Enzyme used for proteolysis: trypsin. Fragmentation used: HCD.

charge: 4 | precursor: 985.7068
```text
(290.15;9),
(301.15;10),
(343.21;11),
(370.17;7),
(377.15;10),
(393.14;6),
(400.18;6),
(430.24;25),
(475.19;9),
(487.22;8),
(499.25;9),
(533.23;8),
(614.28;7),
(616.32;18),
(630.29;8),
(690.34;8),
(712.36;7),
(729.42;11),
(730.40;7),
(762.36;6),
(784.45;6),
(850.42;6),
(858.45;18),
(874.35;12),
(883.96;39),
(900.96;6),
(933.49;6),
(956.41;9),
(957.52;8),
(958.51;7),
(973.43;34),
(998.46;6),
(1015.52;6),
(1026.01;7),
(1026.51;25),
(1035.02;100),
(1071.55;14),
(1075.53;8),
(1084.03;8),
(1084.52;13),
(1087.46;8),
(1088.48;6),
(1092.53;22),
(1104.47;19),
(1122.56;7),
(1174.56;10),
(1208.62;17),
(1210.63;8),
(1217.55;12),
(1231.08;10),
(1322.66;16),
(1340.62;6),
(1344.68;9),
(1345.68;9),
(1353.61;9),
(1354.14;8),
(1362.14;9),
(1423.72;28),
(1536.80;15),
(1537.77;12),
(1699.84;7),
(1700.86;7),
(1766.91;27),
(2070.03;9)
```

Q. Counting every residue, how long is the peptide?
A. 34 residues in total.

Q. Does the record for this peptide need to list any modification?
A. No modification to report.

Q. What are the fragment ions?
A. y3 = 343.21; y4 = 430.24; y5 = 616.32; y7 = 858.45; y8 = 957.52; y9 = 1071.55; y10 = 1208.62; y11 = 1322.66; y12 = 1423.72; y12++ = 712.36; y13 = 1536.80; y14 = 1699.84; y14++ = 850.42; y15++ = 900.96; y18++ = 1035.02; y18+++ = 690.34; y19++ = 1092.53; y21++ = 1231.08; y23++ = 1362.14; b4 = 475.19; b8 = 874.35; b9 = 973.43; b10 = 1104.47; b11 = 1217.55; y18-H2O++ = 1026.01; y18-NH3++ = 1026.51; y19-NH3++ = 1084.03; y23-NH3++ = 1353.61; b9-NH3 = 956.41; b10-NH3 = 1087.46; SNV internal = 301.15; PGNT internal = 370.17; FDN internal = 377.15; DNY internal = 393.14; PTSN internal = 400.18; PTSNV internal = 499.25; PGNTY internal = 533.23; PTSNVM internal = 630.29; y19-NH3++ M+1 = 1084.52

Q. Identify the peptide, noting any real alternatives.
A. MLDDPTSNVMIFDNYDPGNTYITNHNVELWSPAR - 99%

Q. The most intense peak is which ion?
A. m/z 1035.02 = y18++; the last 18 residues (PGNTYITNHNVELWSPAR), charge 2+.

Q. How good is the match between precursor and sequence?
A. Calc. m/z 985.7043, error +2.6 ppm.

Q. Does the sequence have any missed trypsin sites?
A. Count: 0.